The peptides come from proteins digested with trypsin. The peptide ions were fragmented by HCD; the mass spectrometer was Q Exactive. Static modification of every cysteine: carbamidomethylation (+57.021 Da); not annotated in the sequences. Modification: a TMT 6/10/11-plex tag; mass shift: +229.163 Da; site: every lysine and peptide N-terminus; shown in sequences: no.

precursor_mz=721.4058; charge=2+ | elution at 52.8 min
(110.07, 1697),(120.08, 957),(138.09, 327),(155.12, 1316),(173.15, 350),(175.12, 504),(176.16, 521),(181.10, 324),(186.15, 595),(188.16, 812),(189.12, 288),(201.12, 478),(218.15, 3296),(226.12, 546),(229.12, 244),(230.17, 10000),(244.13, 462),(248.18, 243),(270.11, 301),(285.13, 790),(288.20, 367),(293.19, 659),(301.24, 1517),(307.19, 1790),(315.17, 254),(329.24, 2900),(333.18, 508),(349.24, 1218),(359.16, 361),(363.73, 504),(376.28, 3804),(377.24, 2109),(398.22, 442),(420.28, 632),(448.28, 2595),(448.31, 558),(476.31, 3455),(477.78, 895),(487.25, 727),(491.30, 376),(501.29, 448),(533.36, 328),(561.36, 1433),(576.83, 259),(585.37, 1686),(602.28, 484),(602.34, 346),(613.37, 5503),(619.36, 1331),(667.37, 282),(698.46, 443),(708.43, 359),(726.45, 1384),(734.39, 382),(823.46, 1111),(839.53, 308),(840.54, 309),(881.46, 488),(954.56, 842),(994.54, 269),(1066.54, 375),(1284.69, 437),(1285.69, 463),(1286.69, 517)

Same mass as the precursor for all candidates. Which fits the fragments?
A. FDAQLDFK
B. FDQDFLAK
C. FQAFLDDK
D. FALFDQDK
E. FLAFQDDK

Selected: D, FALFDQDK. Matched b and y fragment ions: 3 for A, 3 for B, 4 for C, 12 for D and 8 for E.

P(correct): 90%
Fragment matches: 376.28 is y1 +K | 491.30 is y2 +D | 619.36 is y3 +Q | 734.39 is y4 +D | 881.46 is y5 +F | 994.54 is y6 +L | 377.24 is b1 +F | 448.28 is b2 +A | 561.36 is b3 +L | 708.43 is b4 +F | 823.46 is b5 +D | 1066.54 is b7 +QD | 602.34 is y3-NH3 | 349.24 is a1 | 420.28 is a2 | 533.36 is a3 | 120.08 is imm F | 230.17 is whole tag